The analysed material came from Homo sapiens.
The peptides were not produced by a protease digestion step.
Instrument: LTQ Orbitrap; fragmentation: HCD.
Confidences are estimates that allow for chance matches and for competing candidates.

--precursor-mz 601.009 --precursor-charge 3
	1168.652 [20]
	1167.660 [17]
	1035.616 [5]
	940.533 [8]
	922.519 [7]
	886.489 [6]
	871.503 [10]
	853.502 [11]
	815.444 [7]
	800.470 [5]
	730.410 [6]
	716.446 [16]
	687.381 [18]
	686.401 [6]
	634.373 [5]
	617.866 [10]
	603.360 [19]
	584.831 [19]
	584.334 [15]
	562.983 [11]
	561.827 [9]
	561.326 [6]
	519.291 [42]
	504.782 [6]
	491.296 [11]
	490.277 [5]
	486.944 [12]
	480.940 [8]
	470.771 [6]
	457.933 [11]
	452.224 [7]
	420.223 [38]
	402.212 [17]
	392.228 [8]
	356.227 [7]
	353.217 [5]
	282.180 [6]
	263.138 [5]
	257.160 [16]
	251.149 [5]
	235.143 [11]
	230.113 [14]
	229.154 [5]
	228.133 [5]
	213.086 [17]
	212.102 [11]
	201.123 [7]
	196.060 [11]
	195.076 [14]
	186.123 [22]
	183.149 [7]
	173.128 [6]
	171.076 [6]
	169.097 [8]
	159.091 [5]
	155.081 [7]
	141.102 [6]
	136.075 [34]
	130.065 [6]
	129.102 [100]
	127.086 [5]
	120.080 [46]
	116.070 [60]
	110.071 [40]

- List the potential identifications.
  AGKYVPAIAHLIHSLNP
Estimated confidence: confident

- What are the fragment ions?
  y1 116.07, y2 230.11, b3 257.16, b4 420.22, b5 519.29, b7 687.38, b8 800.47, b9 871.50, b10^2 504.78, b11^2 561.33, b12^2 617.87, b13^2 686.40, y2-H2O 212.10, y2-NH3 213.09, y11-H2O 1167.66, y11-NH3 1168.65, y11-H2O^2 584.33, y11-NH3^2 584.83, b3-H2O^2 120.08, b4-H2O 402.21, a4 392.23, a5 491.30, internal PA-CO 141.10, internal PA 169.10, internal SL-CO 173.13, internal GK 186.12, internal SL 201.12, internal LN 228.13, internal YV-CO 235.14, internal HL 251.15, internal YV 263.14, internal PAI 282.18, internal PAIA 353.22, internal HSLN 452.22, internal PAIAH 490.28, internal PAIAHL 603.36, H immonium 110.07, Y immonium 136.08